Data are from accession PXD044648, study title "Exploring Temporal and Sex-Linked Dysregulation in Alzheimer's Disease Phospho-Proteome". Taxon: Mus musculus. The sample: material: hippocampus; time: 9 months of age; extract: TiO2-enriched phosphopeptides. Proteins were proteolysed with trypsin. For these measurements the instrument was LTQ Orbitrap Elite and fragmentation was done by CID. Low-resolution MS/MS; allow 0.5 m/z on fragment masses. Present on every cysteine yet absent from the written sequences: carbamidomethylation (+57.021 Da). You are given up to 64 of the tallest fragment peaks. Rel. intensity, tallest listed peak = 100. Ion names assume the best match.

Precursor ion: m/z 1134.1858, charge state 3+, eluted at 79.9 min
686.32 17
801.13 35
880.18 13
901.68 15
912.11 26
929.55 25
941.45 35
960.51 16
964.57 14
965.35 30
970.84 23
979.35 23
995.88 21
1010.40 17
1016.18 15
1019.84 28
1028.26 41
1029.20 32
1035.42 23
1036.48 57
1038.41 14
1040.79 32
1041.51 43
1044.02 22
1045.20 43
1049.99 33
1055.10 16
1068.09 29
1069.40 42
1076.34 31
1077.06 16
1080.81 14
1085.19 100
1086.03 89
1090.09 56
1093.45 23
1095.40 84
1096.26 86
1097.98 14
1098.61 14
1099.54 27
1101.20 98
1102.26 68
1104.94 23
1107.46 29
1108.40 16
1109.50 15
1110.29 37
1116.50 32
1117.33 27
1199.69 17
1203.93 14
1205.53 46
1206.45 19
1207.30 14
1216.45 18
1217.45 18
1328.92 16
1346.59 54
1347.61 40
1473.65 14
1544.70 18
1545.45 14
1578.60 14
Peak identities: 686.32 y_6 | 929.55 y_17 2+ | 941.45 y_9 | 964.57 b_19 2+ | 1028.26 y_19 2+ | 1044.02 y_20-H3PO4 2+ | 1049.99 b_21-H3PO4 2+ | 1093.45 y_20 2+ or y_21-H3PO4 2+ | 1097.98 b_22-H3PO4 2+ | 1098.61 b_21 2+ | 1099.54 b_11-H2O | 1101.20 p-H3PO4 3+ | 1199.69 y_23 2+ | 1205.53 y_11 | 1206.45 y_11 iso1 | 1216.45 b_12 | 1473.65 y_13
Top candidate: RDTSSNDINGGVEPTPSTVST(ph)PS(ph)PSADLLGLR (confidence 35%); RDTSSNDINGGVEPTPSTVS(ph)TPS(ph)PSADLLGLR (confidence 35%); RDTSSNDINGGVEPTPSTVST(ph)PSPS(ph)ADLLGLR (confidence 5%); anything else (confidence 25%)